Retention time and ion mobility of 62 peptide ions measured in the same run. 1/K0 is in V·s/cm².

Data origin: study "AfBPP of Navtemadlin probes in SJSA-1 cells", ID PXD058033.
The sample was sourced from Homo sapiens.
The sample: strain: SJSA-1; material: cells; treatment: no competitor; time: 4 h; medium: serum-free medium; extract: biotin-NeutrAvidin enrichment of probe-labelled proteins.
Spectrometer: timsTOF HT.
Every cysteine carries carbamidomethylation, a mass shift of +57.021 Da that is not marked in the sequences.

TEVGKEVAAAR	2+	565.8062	4.1	0.922
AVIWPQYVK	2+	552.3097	12.7	0.959
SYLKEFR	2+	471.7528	7.4	0.883
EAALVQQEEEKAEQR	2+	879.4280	7.0	1.177
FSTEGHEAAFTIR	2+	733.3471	8.4	1.049
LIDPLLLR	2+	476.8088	17.1	0.865
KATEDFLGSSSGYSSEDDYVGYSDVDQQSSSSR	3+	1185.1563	12.1	1.069
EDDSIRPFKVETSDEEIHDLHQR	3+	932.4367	9.4	1.074
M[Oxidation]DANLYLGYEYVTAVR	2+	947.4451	16.7	1.191
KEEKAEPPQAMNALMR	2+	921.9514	8.1	1.149
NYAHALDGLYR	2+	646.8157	9.7	1.017
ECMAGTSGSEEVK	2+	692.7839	4.2	0.978
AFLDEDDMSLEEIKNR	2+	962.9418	14.1	1.226
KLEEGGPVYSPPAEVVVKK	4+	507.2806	8.4	0.857
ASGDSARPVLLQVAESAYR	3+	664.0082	15.1	0.902
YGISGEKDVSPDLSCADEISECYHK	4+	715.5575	11.5	0.991
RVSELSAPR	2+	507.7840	4.6	0.901
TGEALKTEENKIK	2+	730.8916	4.8	1.070
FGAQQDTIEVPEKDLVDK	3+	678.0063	11.7	0.892
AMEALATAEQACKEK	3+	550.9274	7.7	0.925
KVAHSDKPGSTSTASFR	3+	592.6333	3.4	0.858
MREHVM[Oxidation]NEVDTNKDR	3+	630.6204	3.2	0.891
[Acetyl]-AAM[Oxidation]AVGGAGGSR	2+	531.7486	4.8	0.925
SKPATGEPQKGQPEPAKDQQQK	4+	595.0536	2.4	0.915
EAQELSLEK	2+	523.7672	6.8	0.893
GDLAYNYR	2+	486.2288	6.6	0.877
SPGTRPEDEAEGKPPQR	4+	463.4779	3.3	0.855
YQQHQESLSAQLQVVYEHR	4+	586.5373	9.8	0.930
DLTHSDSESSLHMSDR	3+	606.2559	6.3	0.932
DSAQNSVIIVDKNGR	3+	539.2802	7.0	0.888
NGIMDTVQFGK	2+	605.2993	12.5	0.935
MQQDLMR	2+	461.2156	5.9	0.860
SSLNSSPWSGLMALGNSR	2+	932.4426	18.3	1.147
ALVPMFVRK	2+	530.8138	9.9	0.894
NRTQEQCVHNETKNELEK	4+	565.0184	3.5	0.855
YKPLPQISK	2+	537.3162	7.0	0.913
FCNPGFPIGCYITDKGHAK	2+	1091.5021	13.6	1.246
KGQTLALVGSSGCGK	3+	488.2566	6.9	0.866
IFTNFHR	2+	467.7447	7.3	0.869
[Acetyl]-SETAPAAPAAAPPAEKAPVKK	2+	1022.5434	6.1	1.222
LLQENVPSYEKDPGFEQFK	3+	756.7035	12.6	0.951
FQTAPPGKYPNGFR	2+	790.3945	8.0	1.091
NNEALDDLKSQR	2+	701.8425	6.1	1.025
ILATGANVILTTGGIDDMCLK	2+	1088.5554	18.3	1.270
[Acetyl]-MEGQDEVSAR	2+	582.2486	6.7	0.932
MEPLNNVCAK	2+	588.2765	7.3	0.942
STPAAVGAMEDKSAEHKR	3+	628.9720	4.6	0.927
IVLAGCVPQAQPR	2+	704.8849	9.5	1.052
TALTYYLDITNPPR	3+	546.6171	16.8	0.876
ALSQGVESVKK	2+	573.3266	4.3	0.940
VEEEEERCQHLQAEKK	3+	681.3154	3.0	0.912
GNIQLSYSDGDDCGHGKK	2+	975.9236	5.7	1.200
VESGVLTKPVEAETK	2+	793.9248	7.3	1.100
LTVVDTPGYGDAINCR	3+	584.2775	11.3	0.909
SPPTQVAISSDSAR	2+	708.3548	6.5	0.999
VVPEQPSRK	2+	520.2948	2.8	0.859
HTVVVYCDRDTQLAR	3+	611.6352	6.9	0.948
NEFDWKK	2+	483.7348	6.8	0.856
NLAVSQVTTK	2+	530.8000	6.8	0.900
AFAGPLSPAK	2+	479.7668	8.4	0.862
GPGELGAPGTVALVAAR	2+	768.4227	13.3	1.100
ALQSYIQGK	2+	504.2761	7.7	0.886